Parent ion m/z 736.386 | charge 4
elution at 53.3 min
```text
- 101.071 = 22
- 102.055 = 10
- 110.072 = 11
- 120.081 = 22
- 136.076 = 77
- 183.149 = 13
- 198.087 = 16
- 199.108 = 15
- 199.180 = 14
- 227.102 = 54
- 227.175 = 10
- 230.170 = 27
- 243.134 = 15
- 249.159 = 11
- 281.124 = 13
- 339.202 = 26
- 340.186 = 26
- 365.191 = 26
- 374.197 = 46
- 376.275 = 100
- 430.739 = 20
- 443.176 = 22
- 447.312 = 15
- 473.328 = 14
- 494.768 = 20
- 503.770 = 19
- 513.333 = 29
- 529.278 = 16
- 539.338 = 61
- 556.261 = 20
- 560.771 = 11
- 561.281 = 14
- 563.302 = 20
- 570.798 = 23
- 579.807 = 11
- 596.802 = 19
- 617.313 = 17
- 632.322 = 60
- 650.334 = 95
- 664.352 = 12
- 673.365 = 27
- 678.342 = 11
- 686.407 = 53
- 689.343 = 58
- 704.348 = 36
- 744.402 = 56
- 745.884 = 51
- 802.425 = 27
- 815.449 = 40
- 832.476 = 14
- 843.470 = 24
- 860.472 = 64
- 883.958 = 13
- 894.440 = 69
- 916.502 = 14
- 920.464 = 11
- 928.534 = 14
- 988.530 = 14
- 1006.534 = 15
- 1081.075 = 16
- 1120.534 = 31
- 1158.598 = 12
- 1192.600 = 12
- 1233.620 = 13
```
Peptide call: [+229.1629]-FGESPIQSTYLINAADYVAC[+57.0215]HK[+229.1629], probability 99%
Formula: C127[13C]8H206N30[15N]2O39S; Calculated mass: 2941.5050 Da; Cleavages seen: 17 of 21; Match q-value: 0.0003; Organism: Oceanidesulfovibrio marinus
Peak labels:
* 376.275 = y1
* 650.334 = b4
* 136.076 = imm Y
* 860.472 = b6
* 632.322 = y9++
* 689.343 = y10++
* 744.402 = y4
* 745.884 = y11++
* 513.333 = y2
* 673.365 = y3
* 230.170 = tag ion
* 802.425 = y12++
* 339.202 = internal PIQ
* 843.470 = y5
* 120.081 = imm F
* 101.071 = imm Q
* 563.302 = b3
* 596.802 = y8++
* 503.770 = y6++
* 1006.534 = y6
* 832.476 = a6
* 988.530 = b7
* 561.281 = y7++
* 199.180 = internal LI-CO
* 883.958 = y13++
* 1192.600 = y8
* 1158.598 = b9-H2O
* 110.072 = imm H
* 102.055 = imm E
* 227.175 = internal LI

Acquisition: Sampled organism(s): Oceanidesulfovibrio marinus. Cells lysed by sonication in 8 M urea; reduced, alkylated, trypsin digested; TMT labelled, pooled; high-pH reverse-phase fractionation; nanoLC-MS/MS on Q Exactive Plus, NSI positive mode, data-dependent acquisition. Protease used: trypsin. Setup: Q Exactive Plus, HCD.